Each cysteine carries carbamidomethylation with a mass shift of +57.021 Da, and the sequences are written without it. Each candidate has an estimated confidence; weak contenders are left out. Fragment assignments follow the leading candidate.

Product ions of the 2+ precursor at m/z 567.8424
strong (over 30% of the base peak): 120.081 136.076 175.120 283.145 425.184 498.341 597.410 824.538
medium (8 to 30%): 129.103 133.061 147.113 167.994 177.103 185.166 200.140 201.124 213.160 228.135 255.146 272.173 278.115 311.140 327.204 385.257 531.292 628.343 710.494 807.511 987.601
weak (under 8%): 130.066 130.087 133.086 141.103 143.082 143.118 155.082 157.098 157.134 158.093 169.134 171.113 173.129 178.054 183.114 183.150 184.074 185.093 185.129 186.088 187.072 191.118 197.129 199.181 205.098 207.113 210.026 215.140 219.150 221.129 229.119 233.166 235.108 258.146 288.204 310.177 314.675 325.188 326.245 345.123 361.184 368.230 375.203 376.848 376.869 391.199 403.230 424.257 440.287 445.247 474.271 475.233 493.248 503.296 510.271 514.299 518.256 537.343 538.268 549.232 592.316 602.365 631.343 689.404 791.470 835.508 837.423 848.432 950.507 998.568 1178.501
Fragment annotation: 175.12: y1+; 272.17: y2+; 385.26: y3+; 498.34: y4+; 597.41: y5+; 710.49: y6+; 824.54: y7+; 987.60: y8+; 311.14: b2+; 425.18: b3+; 538.27: b4+; 158.09: y1-NH3+; 255.15: y2-NH3+; 368.23: y3-NH3+; 807.51: y7-NH3+; 283.15: a2+; 510.27: a4+; 185.17: internal LV-CO; 200.14: internal NL-CO; 213.16: internal LV; 228.14: internal NL; 278.12: internal YN; 326.25: internal LVL; 327.20: internal NLV; 391.20: internal YNL; 440.29: internal NLVL; 120.08: imm(F); 136.08: imm(Y)
Interpretation: FYNLVLLPR
Match probability: 0.90
Not ruled out: none in contention
Modifications: none; Error: +9.3 ppm; Matched intensity: 68%; Bond coverage: 8 of 8; Source protein: Bystin (BYSL, Q13895); Position in protein: 249-257; Taxon: Homo sapiens; Measured neutral mass: 1133.670 Da

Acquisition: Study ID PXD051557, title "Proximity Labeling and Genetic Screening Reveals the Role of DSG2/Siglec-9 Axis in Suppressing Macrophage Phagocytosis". The sample comes from Homo sapiens. Experimental condition: strain: A375 melanoma cell line; material: cells; extract: streptavidin enrichment of biotinylated proteins. For digestion, trypsin was used. Mass spectrometer Q Exactive, fragmentation HCD.